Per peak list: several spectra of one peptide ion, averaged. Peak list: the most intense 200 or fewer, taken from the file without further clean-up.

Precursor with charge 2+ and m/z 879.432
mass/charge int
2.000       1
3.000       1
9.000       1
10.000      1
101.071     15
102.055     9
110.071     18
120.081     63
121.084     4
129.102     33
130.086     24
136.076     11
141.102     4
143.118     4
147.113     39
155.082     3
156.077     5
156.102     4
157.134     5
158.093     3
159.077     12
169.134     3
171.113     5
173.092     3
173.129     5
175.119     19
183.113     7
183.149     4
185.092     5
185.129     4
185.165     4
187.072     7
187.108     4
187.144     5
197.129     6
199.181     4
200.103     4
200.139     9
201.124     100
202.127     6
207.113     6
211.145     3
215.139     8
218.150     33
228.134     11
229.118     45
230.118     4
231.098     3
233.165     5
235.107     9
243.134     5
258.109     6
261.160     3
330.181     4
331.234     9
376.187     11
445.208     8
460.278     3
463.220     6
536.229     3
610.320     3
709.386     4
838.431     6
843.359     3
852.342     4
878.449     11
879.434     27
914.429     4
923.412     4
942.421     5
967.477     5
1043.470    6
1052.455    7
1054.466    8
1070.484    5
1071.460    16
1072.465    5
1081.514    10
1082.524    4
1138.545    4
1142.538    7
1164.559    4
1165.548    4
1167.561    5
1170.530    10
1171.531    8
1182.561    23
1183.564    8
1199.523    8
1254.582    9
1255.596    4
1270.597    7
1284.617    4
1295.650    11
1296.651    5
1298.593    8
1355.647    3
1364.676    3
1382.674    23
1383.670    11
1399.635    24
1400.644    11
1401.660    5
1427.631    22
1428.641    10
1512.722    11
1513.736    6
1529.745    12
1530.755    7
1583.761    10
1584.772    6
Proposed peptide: DIFSLTNEEVQELAK and a sodium ion in place of a proton (+21.982 Da), position not fixed by the fragments - very high
Protein: Phosphoenolpyruvate synthase (ppsA, P23538)
Residues: 290-304
Protein's organism: Escherichia coli
Ion assignments:
101.071  Q immonium
102.055  E immonium
120.081  F immonium
121.084  F immonium isotope
129.102  y1-H2O
130.086  y1-NH3
147.113  y1
157.134  LA-CO internal
185.129  LA internal
187.144  LT-CO internal
197.129  LT-H2O internal
200.139  y2-H2O
201.124  a2
202.127  a2 isotope
207.113  FS-CO internal
215.139  LT internal
218.150  y2
228.134  VQ internal
229.118  b2
230.118  QE-CO internal
233.165  IF-CO internal
235.107  FS internal
243.134  EL internal
258.109  QE internal
261.160  IF internal
331.234  y3
376.187  b3
445.208  b4-H2O
460.278  y4
463.220  b4
879.434  parent++
914.429  a8
942.421  b8
967.477  y8
1043.470  a9
1071.460  b9
1072.465  b9 isotope
1081.514  y9
1082.524  y9 isotope
1142.538  a10
1164.559  y10-H2O
1165.548  y10-H2O isotope
1170.530  b10
1171.531  b10 isotope
1182.561  y10
1183.564  y10 isotope
1270.597  a11
1295.650  y11
1296.651  y11 isotope
1298.593  b11
1364.676  y12-H2O
1382.674  y12
1383.670  y12 isotope
1399.635  a12
1400.644  a12 isotope
1401.660  a12 2nd isotope
1427.631  b12
1428.641  b12 isotope
1512.722  y13-NH3
1513.736  y13-NH3 isotope
1529.745  y13
1530.755  y13 isotope

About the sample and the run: Sample: Escherichia coli. Fragmented using HCD.